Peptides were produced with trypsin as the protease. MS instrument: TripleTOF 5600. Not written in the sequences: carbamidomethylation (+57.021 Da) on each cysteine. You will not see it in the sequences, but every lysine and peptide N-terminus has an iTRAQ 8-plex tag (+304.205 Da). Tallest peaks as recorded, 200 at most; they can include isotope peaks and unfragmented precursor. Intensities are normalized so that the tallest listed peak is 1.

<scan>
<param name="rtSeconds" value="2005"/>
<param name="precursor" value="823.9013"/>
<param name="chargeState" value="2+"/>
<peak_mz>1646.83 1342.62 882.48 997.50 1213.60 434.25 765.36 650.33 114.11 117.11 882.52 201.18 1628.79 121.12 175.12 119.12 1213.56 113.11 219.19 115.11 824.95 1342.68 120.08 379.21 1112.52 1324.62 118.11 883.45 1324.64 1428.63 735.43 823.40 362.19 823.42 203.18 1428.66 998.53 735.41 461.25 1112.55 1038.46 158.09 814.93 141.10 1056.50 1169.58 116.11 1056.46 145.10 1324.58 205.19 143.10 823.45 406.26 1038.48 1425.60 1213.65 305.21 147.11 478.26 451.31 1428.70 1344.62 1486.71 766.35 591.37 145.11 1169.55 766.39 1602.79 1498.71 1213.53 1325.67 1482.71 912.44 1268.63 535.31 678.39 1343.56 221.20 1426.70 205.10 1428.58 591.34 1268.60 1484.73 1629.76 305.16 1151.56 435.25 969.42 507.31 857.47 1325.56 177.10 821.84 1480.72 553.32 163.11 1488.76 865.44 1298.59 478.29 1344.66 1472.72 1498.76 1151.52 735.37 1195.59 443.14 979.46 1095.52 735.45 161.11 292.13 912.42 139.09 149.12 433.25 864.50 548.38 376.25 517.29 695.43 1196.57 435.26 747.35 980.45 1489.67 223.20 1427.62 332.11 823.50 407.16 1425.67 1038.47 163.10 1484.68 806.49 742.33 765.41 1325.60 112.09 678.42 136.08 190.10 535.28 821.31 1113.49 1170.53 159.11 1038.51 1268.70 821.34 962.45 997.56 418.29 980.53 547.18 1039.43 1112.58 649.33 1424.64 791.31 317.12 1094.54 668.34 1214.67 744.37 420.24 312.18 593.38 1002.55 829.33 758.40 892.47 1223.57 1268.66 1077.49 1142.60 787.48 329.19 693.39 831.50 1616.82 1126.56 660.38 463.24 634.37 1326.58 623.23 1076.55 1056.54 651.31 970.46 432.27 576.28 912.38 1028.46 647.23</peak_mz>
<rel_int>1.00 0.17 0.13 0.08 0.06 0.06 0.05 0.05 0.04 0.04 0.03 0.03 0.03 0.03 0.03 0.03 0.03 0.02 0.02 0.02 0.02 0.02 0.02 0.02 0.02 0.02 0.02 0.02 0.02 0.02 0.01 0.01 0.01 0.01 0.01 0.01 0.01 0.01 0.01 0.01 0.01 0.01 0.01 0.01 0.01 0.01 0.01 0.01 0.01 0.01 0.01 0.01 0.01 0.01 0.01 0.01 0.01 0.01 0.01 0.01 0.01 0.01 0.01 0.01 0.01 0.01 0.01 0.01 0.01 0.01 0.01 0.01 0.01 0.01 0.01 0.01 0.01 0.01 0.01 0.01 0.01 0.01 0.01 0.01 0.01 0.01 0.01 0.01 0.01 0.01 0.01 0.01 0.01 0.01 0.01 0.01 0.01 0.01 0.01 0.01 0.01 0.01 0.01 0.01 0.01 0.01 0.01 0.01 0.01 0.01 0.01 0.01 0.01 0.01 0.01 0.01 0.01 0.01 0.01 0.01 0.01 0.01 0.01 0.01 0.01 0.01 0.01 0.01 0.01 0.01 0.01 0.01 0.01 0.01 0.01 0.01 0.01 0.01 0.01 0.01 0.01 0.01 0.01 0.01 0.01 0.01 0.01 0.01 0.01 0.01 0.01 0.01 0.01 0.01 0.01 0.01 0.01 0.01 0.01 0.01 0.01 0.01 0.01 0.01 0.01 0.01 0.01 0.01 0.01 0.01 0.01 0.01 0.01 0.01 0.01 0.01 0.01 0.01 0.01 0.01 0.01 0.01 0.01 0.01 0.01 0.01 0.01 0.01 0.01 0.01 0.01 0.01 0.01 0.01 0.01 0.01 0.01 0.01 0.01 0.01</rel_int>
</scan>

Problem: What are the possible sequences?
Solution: ETDDFGSLVGFR
Posterior probability: 0.99

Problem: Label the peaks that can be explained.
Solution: y1 = 175.12, y3 = 379.21, y4 = 478.29, y5 = 591.37, y6 = 678.39, y7 = 735.41, y8 = 882.48, y9 = 997.50, y10 = 1112.52, y11 = 1213.60, b1 = 434.25, b2 = 535.31, b3 = 650.33, b4 = 765.36, b5 = 912.42, b6 = 969.42, b7 = 1056.50, b8 = 1169.55, b9 = 1268.63, b10 = 1325.67, b11 = 1472.72, y1-NH3 = 158.09, y2-NH3 = 305.16, y3-NH3 = 362.19, y4-NH3 = 461.25, y6-H2O = 660.38, y8-H2O = 864.50, y8-NH3 = 865.44, y9-NH3 = 980.45, y10-H2O = 1094.54, y10-NH3 = 1095.52, y11-H2O = 1195.59, y11-NH3 = 1196.57, b2-H2O = 517.29, b4-H2O = 747.35, b7-H2O = 1038.46, b8-H2O = 1151.56, a1 = 406.26, a2 = 507.31, precursor-H2O++ = 814.93, precursor = 1646.83, int FGS = 292.13, int TDD = 332.11, int DFGS = 407.16, intact tag = 305.21, reporter ion = 113.11, reporter ion = 114.11, reporter ion = 115.11, reporter ion = 116.11, reporter ion = 117.11, reporter ion = 118.11, reporter ion = 119.12, reporter ion = 121.12, b4 isotope = 766.35

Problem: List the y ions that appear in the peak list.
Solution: y1, y3, y4, y5, y6, y7, y8, y9, y10 and y11.